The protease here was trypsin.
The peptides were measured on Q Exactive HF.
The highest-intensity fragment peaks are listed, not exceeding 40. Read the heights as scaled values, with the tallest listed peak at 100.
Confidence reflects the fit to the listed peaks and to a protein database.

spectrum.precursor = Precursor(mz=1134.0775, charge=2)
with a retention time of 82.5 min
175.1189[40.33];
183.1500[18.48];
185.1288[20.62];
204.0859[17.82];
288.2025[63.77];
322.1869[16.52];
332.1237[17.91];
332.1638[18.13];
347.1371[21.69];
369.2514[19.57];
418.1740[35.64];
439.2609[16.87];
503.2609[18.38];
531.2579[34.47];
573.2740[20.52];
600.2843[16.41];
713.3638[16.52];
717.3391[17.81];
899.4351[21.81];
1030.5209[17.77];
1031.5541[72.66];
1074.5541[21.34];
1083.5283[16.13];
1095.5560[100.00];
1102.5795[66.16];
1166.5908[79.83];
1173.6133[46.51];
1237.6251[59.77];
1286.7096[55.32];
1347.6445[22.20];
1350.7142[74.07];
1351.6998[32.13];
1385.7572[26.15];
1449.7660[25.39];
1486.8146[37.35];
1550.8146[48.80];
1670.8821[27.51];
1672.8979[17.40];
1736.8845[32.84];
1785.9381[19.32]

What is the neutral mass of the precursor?
The value is 2266.140 Da, the product of (m/z − 1.00728) and 2.

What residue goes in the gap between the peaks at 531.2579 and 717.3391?
The gap comes to 186.0812. The residue that fits is tryptophan (W), residue mass 186.0793.

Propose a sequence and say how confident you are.
#1 AQM(+15.99)ALWTVLAAPLFM(+15.99)STDLR	almost certain

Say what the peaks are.
  175.1189 y1
  185.1288 internal AL
  288.2025 y2
  332.1638 internal M(+15.99)AL
  347.1371 b3
  418.1740 b4
  503.2609 a5
  531.2579 b5
  717.3391 b6
  899.4351 b8-H2O
  1030.5209 b9
  1031.5541 y9-CH4SO
  1095.5560 y9
  1102.5795 y10-CH4SO
  1166.5908 y10
  1237.6251 y11
  1286.7096 y12-CH4SO
  1350.7142 y12
  1449.7660 y13
  1486.8146 y14-CH4SO
  1550.8146 y14
  1672.8979 y15-CH4SO
  1736.8845 y15

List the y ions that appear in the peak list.
y1, y2, y9, y10, y11, y12, y13, y14 and y15.